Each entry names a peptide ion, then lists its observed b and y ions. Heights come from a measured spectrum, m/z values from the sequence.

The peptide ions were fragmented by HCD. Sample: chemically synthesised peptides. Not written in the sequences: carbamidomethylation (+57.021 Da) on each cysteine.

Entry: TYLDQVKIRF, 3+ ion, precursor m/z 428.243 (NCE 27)
166.09/9 y1
265.12/7 b2
322.19/3 y2
395.75/6 y6^2+
435.27/6 y3
453.26/25 y7^2+
509.81/100 y8^2+
559.32/15 b9^2+
563.37/13 y4
591.34/34 y9^2+
662.43/10 y5
790.49/5 y6
905.52/7 y7

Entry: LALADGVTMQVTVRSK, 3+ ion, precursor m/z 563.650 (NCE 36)
147.11/22 y1
185.13/88 b2
234.14/4 y2
298.21/10 b3
390.25/16 y3
409.25/3 y7^2+
474.77/2 y8^2+
489.31/14 y4
525.29/16 y9^2+
590.36/69 y5
603.34/15 y11^2+
660.85/14 y12^2+
689.43/63 y6
696.37/25 y13^2+
752.91/10 y14^2+
788.43/10 y15^2+
817.49/81 y7
948.53/53 y8
1049.58/100 y9
1148.65/9 y10
1205.67/13 y11
1320.69/9 y12

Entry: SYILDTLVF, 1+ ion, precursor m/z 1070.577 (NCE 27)
166.09/8 y1
251.10/58 b2
265.15/11 y2
364.19/99 b3
477.27/49 b4
592.30/41 b5
693.35/100 b6
806.43/47 b7
905.50/78 b8